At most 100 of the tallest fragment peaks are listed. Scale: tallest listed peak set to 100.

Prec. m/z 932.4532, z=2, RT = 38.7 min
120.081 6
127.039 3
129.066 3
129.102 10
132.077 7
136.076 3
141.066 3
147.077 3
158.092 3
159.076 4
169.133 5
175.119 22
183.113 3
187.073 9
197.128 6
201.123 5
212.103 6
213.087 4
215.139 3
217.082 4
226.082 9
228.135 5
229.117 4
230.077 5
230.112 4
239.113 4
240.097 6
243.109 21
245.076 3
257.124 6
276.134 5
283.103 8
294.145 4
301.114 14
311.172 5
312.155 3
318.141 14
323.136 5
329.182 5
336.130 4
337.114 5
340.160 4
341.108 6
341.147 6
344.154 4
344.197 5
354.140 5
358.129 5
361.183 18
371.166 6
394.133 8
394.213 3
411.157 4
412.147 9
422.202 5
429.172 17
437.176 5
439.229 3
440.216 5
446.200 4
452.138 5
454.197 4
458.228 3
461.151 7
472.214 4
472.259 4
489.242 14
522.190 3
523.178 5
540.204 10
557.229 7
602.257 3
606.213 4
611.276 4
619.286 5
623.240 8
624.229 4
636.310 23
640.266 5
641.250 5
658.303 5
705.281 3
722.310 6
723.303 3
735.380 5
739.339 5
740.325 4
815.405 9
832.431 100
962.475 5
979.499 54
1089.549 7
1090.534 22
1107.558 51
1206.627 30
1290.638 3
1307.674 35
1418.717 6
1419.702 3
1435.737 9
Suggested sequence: ADNQQTVQFPVFQGER [99%]
PTMs: none | Chemical formula: C81H122N24O27 | Theoretical neutral mass: 1862.8911 Da | Precursor error: +0.4 ppm | Bonds covered: 13 of 15 | Residues the ladder does not order: A1-D2, G14-E15
Labelled peaks:
120.08	Imm-F
158.09	y(1)-NH3
159.08	a(2)
169.13	PV-CO internal
175.12	y(1)
183.11	TV-H2O internal
187.07	b(2)
197.13	PV internal
201.12	TV internal
212.10	QT-H2O internal
228.14	VQ internal
230.08	DN internal
230.11	QT internal
243.11	NQ internal
257.12	QQ internal
276.13	QF internal
283.10	b(3)-H2O
301.11	b(3)
311.17	QTV-H2O internal
329.18	QTV internal
344.15	y(3)-NH3
344.20	FPV internal
361.18	y(3)
371.17	NQQ internal
412.15	b(4)-NH3
429.17	b(4)
472.21	y(4)-NH3
472.26	VQFP internal
489.24	y(4)
540.20	b(5)-NH3
557.23	b(5)
619.29	y(5)-NH3
636.31	y(5)
640.27	b(6)-H2O
641.25	b(6)-NH3
735.38	y(6)
739.34	b(7)-H2O
740.33	b(7)-NH3
815.41	y(7)-NH3
832.43	y(7)
962.48	y(8)-NH3
979.50	y(8)
1089.55	y(9)-H2O
1090.53	y(9)-NH3
1107.56	y(9)
1206.63	y(10)
1290.64	y(11)-NH3
1307.67	y(11)
1418.72	y(12)-NH3
1435.74	y(12)

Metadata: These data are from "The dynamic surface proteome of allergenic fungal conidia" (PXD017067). Experimental condition: organism: Alternaria alternata; material: resting conidia. Proteolytic enzyme: trypsin. Data were collected on Q Exactive.